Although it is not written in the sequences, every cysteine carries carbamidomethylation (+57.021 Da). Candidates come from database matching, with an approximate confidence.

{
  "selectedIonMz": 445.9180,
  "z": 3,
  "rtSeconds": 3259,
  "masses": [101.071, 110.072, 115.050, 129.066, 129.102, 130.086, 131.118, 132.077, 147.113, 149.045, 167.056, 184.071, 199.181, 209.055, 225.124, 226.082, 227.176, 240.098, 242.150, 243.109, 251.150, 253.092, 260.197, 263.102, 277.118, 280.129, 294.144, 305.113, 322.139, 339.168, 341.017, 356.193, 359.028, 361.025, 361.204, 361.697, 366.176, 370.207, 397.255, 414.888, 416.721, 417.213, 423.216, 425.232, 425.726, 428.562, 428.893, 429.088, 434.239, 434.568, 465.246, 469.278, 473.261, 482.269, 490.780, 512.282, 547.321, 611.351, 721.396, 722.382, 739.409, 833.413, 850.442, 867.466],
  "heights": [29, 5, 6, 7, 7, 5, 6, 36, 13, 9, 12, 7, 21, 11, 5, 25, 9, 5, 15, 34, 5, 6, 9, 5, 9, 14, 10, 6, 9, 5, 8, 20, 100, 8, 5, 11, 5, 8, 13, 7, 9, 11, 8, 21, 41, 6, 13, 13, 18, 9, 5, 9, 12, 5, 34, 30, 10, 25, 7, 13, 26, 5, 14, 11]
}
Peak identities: immonium Q at 101.071; immonium H at 110.072; y(1)-H2O at 129.102; y(1)-NH3 at 130.086; y(1) at 147.113; internal LL-CO at 199.181; b(2)-NH3 at 226.082; internal LL at 227.176; internal QL at 242.150; b(2) at 243.109; internal HL at 251.150; internal DH at 253.092; y(2) at 260.197; b(3)-NH3 at 339.168; b(3) at 356.193; y(6)-H2O^2 at 361.204; y(6)-NH3^2 at 361.697; internal DHL at 366.176; y(6)^2 at 370.207; y(3) at 397.255; y(7)-H2O^2 at 425.232; y(7)-NH3^2 at 425.726; y(7)^2 at 434.239; internal VDHL at 465.246; b(4) at 469.278; y(8)-NH3^2 at 482.269; y(8)^2 at 490.780; y(4) at 512.282; y(9)^2 at 547.321; y(5) at 611.351; y(6)-H2O at 721.396; y(6)-NH3 at 722.382; y(6) at 739.409; y(7)-NH3 at 850.442; y(7) at 867.466
Candidate: NQLLQQVDHLK (prob. 99%)
Formula: C58H98N18O18
Calculated monoisotopic mass: 1334.7306 Da
Measured neutral mass: 1334.732 Da

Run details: The analysed material came from Homo sapiens. Proteins were proteolysed with trypsin. The fragments were produced by HCD.